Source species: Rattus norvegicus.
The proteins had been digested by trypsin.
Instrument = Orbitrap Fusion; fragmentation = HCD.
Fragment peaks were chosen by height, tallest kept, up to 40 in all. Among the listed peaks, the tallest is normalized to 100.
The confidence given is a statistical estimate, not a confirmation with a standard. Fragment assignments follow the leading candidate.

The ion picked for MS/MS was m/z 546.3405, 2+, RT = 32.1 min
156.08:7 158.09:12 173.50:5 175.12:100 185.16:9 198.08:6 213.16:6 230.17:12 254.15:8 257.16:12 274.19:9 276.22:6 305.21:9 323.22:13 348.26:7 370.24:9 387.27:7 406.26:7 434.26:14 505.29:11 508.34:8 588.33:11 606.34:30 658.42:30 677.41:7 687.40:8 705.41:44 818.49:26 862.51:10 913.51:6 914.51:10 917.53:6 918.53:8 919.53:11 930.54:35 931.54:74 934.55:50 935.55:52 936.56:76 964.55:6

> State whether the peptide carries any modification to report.
Yes, it is modified: a TMTpro tag on the N-terminus.

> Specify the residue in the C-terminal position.
Arginine, written R.

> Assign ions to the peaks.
{"175.12": "y1+", "274.19": "y2+", "387.27": "y3+", "658.42": "y6+", "434.26": "b1+", "505.29": "b2+", "606.34": "b3+", "705.41": "b4+", "818.49": "b5+", "158.09": "y1-NH3+", "257.16": "y2-NH3+", "370.24": "y3-NH3+", "588.33": "b3-H2O+", "687.40": "b4-H2O+", "406.26": "a1+", "677.41": "a4+", "185.16": "internal VL-CO", "213.16": "internal VL", "305.21": "cleaved tag"}

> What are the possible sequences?
[TMTpro]-EATVLVR
Match confidence: confident